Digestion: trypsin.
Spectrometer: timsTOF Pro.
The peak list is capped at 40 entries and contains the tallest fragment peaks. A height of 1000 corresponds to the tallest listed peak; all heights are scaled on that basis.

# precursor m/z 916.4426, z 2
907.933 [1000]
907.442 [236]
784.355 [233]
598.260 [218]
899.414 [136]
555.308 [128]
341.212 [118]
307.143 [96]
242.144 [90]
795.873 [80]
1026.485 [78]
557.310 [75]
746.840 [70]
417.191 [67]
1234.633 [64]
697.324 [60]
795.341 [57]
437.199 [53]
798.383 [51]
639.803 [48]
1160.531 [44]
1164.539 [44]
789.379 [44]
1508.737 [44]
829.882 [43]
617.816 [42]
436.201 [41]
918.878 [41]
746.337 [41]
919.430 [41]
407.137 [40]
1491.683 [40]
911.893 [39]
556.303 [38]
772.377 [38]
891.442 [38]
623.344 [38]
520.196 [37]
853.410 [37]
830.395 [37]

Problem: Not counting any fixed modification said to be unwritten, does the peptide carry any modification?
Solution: Yes. Reportable: carbamidomethylation on C14.

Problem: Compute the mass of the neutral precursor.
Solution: 1830.871 Da, i.e. (m/z − 1.00728) × 2.

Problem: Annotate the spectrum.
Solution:
- 307.14: y2
- 598.26: y4
- 697.32: y5
- 784.36: y6
- 1026.49: y8
- 1491.68: y12
- 746.34: y12^2+
- 795.87: y13^2+
- 242.14: b2
- 341.21: b3
- 555.31: b5
- 1234.63: b11
- 617.82: b11^2+
- 789.38: b7-17
- 1508.74: b13-17
- 907.44: precursor-18^2+
- 907.93: precursor-17^2+
- 746.84: y12^2+ 13C

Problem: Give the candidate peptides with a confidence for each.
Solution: {"QLVVDNHEISVYQC(cam)K": "very strong, 99%"}

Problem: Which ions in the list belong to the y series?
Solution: y2, y4, y5, y6, y8, y12 and y13.

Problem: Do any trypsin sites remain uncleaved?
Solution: No missed sites.

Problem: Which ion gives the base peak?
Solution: The signal at m/z 907.933 corresponds to precursor-17^2+, namely the whole peptide after loss of ammonia.